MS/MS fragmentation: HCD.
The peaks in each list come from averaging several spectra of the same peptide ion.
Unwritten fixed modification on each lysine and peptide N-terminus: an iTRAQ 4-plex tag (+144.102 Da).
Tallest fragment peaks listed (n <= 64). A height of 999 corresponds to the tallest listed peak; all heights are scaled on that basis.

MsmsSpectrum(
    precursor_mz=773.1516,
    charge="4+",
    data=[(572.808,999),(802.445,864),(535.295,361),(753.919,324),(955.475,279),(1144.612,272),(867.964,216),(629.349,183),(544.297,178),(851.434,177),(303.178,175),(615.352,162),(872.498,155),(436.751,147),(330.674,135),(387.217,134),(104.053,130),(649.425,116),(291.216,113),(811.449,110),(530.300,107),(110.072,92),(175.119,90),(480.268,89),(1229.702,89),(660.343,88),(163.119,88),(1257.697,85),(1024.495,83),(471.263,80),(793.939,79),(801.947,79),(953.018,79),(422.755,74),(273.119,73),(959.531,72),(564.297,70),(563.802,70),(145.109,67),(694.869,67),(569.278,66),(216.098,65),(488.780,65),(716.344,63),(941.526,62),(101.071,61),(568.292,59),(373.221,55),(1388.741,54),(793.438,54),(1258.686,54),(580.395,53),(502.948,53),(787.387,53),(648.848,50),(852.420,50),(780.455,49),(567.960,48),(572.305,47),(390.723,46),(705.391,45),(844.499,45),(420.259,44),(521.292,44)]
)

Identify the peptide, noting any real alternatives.
TREELVSQGIMPPLKS[+79.9663]PAAFHEQR
Estimated probability: 99%

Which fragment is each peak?
175.119 y1, 303.178 y2, 569.278 y4, 716.344 y5, 787.387 y6, 955.475 y8, 851.434 y13^2, 567.960 y13^3, 660.343 b4, 330.674 b4^2, 387.217 b5^2, 872.498 b6, 436.751 b6^2, 959.531 b7, 480.268 b7^2, 544.297 b8^2, 1144.612 b9, 572.808 b9^2, 1257.697 b10, 629.349 b10^2, 1388.741 b11, 694.869 b11^2, 1024.495 y9-H3PO4, 648.848 y10-H3PO4^2, 705.391 y11-H3PO4^2, 753.919 y12-H3PO4^2, 802.445 y13-H3PO4^2, 867.964 y14-H3PO4^2, 953.018 y16-H3PO4^2, 941.526 b7-H2O, 471.263 b7-H2O^2, 535.295 b8-H2O^2, 563.802 b9-H2O^2, 564.297 b9-NH3^2, 844.499 a6, 1229.702 a10, 216.098 int. SQ, 273.119 int. SQG, 580.395 int. PPLK, 101.071 Imm-Q, 104.053 Imm-M, 110.072 Imm-H, 145.109 intact tag, 568.292 y13^3 M+1, 1258.686 b10 M+1

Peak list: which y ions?
y1, y2, y4, y5, y6, y8 and y13.

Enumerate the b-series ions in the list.
b4, b5, b6, b7, b8, b9, b10 and b11.

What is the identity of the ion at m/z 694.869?
The ion at m/z 694.869 is b11^2, corresponding to the first 11 residues (TREELVSQGIM), charge 2+.